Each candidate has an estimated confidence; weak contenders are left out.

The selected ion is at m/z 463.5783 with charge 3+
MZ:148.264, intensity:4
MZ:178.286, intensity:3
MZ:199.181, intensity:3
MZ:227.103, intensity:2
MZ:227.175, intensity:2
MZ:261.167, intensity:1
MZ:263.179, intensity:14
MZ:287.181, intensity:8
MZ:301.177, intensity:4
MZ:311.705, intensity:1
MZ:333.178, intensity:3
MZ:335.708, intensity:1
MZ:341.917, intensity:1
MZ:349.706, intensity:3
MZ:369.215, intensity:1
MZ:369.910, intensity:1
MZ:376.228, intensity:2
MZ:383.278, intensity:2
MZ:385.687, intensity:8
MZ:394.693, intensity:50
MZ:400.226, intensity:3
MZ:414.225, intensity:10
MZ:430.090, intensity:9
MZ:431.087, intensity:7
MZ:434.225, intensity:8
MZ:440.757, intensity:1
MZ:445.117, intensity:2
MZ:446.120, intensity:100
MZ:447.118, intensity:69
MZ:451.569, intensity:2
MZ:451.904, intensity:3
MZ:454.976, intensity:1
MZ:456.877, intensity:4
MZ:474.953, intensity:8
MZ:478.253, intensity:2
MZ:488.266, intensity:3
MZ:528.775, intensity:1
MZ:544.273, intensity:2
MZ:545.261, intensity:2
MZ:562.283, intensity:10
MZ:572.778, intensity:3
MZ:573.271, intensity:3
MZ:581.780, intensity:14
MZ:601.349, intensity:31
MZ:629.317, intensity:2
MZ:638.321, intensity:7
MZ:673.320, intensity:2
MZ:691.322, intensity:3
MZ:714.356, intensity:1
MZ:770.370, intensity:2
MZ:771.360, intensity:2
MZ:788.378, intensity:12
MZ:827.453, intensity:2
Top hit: IIRSMPEQTGEK
How sure: 0.99
Mods: none | Elemental formula: C58H101N17O20S | Monoisotopic mass: 1387.7129 Da | Bond coverage: 8 of 11 | Protein: Large ribosomal subunit protein eL30 (RPL30, P62888) | Taxon: Homo sapiens | Measured neutral mass: 1387.713 Da
Interpreted peaks:
y7^2+: 394.69
b5: 601.35
y10^2+: 581.78
y7: 788.38
b7^2+: 414.23
y5: 562.28
y4: 434.23
y7-H2O^2+: 385.69
y11^2+: 638.32
b5^2+: 301.18
b6^2+: 349.71
y6: 691.32
internal IRSM: 488.27
y3: 333.18
y10-NH3^2+: 573.27
y10-H2O^2+: 572.78
a2: 199.18
y5-NH3: 545.26
y7-H2O: 770.37
y6-H2O: 673.32
internal PE: 227.10
y11-H2O^2+: 629.32
y7-NH3: 771.36
b3: 383.28
b8^2+: 478.25
b7: 827.45
y5-H2O: 544.27
b2: 227.18
b9^2+: 528.78

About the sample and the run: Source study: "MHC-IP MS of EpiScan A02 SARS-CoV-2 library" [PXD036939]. Species listed for the study: Homo sapiens and Severe acute respiratory syndrome coronavirus 2. Experimental condition: strain: HEK293T (HLA-A*02:01 EpiScan); material: cells; genotype: expressing SARS-CoV-2 peptide library; treatment: sorted on surface MHC-I; extract: MHC-I immunoprecipitation (W6/32), acid eluted peptides. There was no protease digestion in this experiment. Peptides were fragmented with CID and the spectra were recorded on Orbitrap Fusion Lumos.